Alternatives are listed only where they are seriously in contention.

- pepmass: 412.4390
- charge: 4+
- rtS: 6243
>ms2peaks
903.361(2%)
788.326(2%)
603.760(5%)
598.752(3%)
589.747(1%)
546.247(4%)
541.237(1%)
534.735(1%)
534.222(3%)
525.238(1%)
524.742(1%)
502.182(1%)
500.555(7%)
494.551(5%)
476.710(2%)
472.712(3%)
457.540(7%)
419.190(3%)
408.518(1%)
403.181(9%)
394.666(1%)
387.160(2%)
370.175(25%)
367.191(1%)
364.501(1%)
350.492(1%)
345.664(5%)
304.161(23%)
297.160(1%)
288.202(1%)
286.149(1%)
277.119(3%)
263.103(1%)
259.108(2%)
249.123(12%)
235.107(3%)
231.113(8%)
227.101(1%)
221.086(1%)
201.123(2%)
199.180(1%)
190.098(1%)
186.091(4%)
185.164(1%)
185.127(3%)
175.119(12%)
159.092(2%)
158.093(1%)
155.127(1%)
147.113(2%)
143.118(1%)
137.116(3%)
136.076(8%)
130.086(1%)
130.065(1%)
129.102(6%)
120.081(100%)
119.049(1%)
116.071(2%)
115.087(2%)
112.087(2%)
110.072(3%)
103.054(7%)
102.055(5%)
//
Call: FEFDFRDRDDER (prob. 0.98)
Calculated mass: 1645.7121 Da; Mass error: +9.0 ppm; Cleavages seen: 10 of 11; Taxon: Homo sapiens; Precursor neutral mass: 1645.727 Da; Order not shown by the fragments: F5-R6
Fragment matches: 120.081 Imm-F, 370.175 y_8+++, 304.161 y_2, 175.119 y_1, 249.123 a_2, 403.181 y_6++, 500.555 y_11+++, 457.540 y_10+++, 102.055 Imm-E, 603.760 y_9-NH3++, 345.664 y_5++, 546.247 y_8-NH3++, 534.222 y_4, 235.107 internal-FD-CO, 419.190 y_3, 277.119 b_2, 472.712 y_7-NH3++, 112.087 Imm-R-NH3, 788.326 y_6-NH3, 387.160 internal-DRD, 259.108 b_2-H2O, 263.103 internal-FD, 158.093 y_1-NH3, 286.149 y_2-H2O, 408.518 y_9+++, 394.666 y_6-NH3++

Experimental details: Origin (species): Homo sapiens. The sample: material: breast tumour tissue (FFPE) spiked with super-SILAC mix. The proteins underwent trypsin digestion. Peptide fragmentation: HCD.